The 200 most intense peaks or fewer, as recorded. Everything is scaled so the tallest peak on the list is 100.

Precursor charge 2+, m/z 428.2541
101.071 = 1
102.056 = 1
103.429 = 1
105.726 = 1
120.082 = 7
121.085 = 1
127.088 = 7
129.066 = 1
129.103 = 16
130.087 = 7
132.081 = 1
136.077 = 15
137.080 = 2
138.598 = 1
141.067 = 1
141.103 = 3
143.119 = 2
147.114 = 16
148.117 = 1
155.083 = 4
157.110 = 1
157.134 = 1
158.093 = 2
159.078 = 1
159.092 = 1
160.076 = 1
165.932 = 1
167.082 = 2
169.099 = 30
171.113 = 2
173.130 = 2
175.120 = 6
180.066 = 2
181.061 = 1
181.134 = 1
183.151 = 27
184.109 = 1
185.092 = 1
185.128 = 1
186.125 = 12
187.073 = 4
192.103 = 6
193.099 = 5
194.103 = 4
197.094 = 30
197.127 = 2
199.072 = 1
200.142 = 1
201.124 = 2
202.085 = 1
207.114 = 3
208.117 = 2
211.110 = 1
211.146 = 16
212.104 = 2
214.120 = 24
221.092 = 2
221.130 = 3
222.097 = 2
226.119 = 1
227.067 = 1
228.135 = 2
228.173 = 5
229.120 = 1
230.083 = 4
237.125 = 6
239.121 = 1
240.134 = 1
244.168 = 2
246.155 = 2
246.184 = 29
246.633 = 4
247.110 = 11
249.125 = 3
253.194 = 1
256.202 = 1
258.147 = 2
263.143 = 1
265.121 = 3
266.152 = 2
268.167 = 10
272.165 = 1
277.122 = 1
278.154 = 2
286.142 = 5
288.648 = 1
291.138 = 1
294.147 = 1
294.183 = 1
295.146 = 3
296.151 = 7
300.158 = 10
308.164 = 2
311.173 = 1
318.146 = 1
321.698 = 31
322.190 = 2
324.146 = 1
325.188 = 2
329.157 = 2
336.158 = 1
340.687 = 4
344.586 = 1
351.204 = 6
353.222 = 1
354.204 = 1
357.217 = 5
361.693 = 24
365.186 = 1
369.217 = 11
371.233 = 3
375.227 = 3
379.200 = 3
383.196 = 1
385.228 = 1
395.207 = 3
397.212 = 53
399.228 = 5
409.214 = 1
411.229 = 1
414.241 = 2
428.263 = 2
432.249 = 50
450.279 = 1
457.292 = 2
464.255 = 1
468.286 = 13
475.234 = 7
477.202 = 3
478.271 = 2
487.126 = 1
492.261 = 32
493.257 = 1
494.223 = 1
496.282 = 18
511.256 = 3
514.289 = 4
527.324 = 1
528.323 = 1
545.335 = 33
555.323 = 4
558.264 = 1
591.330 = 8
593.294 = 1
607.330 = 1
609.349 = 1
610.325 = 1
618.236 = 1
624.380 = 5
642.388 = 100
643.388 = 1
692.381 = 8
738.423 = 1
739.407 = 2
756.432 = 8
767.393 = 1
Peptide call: VNPLGEVK (prob. 99%)
Mods: none
Calculated mass: 854.4862 Da
Precursor error: +8.7 ppm
Backbone bonds with an ion: 7 of 7
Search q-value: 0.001
Neutral mass: 854.494 Da
Order taken from the database: none
Ion assignments: 147.114 y1, 246.184 y2, 375.227 y3, 432.249 y4, 545.335 y5, 642.388 y6, 321.698 y6++, 756.432 y7, 214.120 b2, 311.173 b3, 610.325 b6, 129.103 y1-H2O, 130.087 y1-NH3, 228.173 y2-H2O, 357.217 y3-H2O, 414.241 y4-H2O, 527.324 y5-H2O, 624.380 y6-H2O, 738.423 y7-H2O, 739.407 y7-NH3, 197.094 b2-NH3, 294.147 b3-NH3, 464.255 b5-NH3, 593.294 b6-NH3, 186.125 a2, 143.119 internal LG-CO, 159.078 internal GE-CO, 171.113 internal LG, 183.151 internal PL-CO, 184.109 internal NP-CO, 187.073 internal GE, 201.124 internal EV-CO, 211.110 internal EV-H2O, 211.146 internal PL, 212.104 internal NP, 229.120 internal EV, 268.167 internal PLG, 286.142 internal GEV, 300.158 internal LGE, 325.188 internal NPL, 397.212 internal PLGE, 399.228 internal LGEV, 496.282 internal PLGEV, 102.056 E immonium, 148.117 y1 13C, 643.388 y6 13C

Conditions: Enzyme: trypsin. Instrument = Orbitrap Fusion Lumos; fragmentation = HCD.